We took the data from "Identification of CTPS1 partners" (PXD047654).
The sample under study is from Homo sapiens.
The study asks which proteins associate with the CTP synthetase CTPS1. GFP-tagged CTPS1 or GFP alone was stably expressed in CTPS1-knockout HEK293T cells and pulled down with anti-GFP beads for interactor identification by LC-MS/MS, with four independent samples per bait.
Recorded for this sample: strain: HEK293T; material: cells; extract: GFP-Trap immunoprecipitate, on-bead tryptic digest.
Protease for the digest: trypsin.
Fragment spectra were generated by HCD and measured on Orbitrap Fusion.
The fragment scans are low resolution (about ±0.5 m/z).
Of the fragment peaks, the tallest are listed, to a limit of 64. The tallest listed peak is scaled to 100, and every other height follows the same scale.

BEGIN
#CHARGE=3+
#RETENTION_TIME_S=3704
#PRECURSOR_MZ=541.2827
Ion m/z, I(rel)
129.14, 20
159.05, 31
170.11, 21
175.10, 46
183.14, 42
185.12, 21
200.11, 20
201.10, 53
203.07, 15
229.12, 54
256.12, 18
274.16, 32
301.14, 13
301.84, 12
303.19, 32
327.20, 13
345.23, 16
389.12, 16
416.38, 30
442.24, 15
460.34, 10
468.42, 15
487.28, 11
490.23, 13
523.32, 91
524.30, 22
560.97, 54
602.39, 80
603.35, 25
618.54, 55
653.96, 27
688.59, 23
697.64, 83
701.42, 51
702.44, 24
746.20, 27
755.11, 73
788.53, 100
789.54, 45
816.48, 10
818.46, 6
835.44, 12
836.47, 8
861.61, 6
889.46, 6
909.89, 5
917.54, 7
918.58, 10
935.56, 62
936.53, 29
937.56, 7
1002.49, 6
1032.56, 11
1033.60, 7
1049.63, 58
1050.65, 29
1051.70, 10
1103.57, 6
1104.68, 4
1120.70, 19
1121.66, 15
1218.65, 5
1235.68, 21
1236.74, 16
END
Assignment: LDSADANFSVWIKR, probability 99%
Theoretical neutral mass: 1620.8260 Da | Matched intensity: 70% | Bonds covered: 13 of 13 | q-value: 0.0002 | Taxon: Homo sapiens | Order not shown by the fragments: none
Fragment matches: 175.10 (y1); 303.19 (y2); 416.38 (y3); 602.39 (y4); 301.84 (y4^2); 701.42 (y5); 788.53 (y6); 935.56 (y7); 468.42 (y7^2); 1049.63 (y8); 1120.70 (y9); 560.97 (y9^2); 1235.68 (y10); 618.54 (y10^2); 653.96 (y11^2); 697.64 (y12^2); 755.11 (y13^2); 229.12 (b2); 917.54 (y7-H2O); 1032.56 (y8-NH3); 1103.57 (y9-NH3); 1218.65 (y10-NH3); 688.59 (y12-H2O^2); 1002.49 (b10-H2O); 201.10 (a2); 159.05 (immonium W); 603.35 (y4 iso1); 702.44 (y5 iso1); 789.54 (y6 iso1); 936.53 (y7 iso1); 1033.60 (y8-NH3 iso1); 1050.65 (y8 iso1); 1104.68 (y9-NH3 iso1); 1121.66 (y9 iso1); 1236.74 (y10 iso1)